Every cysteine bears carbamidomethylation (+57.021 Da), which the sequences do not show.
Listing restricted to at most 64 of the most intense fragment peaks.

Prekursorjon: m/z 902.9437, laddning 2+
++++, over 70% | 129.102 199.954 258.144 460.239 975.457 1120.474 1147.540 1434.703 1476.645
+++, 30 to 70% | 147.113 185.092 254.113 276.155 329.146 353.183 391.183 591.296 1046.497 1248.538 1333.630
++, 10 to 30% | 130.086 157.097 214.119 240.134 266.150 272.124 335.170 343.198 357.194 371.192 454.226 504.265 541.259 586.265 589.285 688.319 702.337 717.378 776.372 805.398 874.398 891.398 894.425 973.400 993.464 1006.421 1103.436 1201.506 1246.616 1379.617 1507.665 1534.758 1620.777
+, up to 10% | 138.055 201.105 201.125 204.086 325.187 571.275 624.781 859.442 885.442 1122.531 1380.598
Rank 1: SPSVTSVTAEEKEPSEK (prob. 0.99)
Modifications: none
Elemental formula: C75H125N19O32
Calculated mass: 1803.8738 Da
Mass error: -0.5 ppm
Share of listed intensity explained: 56%
Backbone bonds with an ion: 13 of 16
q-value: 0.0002
Taxon: Apis mellifera
Matched peaks: 1147.540 y10+, 460.239 y4+, 1434.703 y13+, 258.144 y2-H2O+, 129.102 y1-H2O+, 975.457 y8+, 276.155 y2+, 254.113 b3-H2O+, 1333.630 y12+, 1046.497 y9+, 147.113 y1+, 185.092 b2+, 353.183 b4-H2O+, 272.124 b3+, 157.097 a2+, 130.086 y1-NH3+, 1620.777 y15+, 1246.616 y11+, 589.285 y5+, 717.378 y6+, 454.226 b5-H2O+, 541.259 b6-H2O+, 371.192 b4+, 343.198 a4+, 894.425 prec-NH3++, 201.125 internal VT, 571.275 y5-H2O+

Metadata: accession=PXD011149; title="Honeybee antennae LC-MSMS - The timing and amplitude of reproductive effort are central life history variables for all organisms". Taxon: Apis mellifera. The peptides come from proteins digested with trypsin. Which instrument? Q Exactive.